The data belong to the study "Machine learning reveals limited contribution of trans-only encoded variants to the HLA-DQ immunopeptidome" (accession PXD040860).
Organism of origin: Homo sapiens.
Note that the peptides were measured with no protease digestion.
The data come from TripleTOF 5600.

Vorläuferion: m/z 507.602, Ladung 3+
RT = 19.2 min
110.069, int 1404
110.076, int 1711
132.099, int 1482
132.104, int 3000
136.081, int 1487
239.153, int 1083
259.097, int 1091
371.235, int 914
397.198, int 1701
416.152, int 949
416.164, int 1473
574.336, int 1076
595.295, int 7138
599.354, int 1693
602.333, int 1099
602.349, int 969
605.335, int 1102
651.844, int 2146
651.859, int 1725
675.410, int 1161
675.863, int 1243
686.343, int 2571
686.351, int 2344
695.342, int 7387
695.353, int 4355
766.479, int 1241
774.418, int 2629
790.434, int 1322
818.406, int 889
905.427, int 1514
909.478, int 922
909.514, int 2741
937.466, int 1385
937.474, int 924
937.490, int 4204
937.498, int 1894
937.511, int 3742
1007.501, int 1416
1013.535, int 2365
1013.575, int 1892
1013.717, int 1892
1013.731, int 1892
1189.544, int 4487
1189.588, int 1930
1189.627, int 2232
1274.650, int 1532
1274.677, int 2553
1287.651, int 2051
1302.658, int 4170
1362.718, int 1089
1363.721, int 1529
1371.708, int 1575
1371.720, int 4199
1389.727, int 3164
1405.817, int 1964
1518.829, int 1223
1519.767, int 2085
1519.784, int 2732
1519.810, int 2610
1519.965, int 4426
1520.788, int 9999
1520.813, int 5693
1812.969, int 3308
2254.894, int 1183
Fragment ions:
- immonium H, 110.069
- y1, 132.104
- b10^2, 595.295
- b5, 602.333
- b11^2, 651.844
- b12-H2O^2, 686.343
- b6-NH3, 686.351
- b12^2, 695.353
- b7, 774.418
- y7, 818.406
- b8, 937.490
- b10, 1189.588
- a11, 1274.677
- b11, 1302.658
- p, 1520.788
Interpretation: FQRGLTAYHDISL - 0.99
Molecular formula: C69H105N19O20
Matched intensity: 33%
Cleavages seen: 7 of 12
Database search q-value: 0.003
Source protein: Integral membrane protein 2C (ITM2C, Q9NQX7)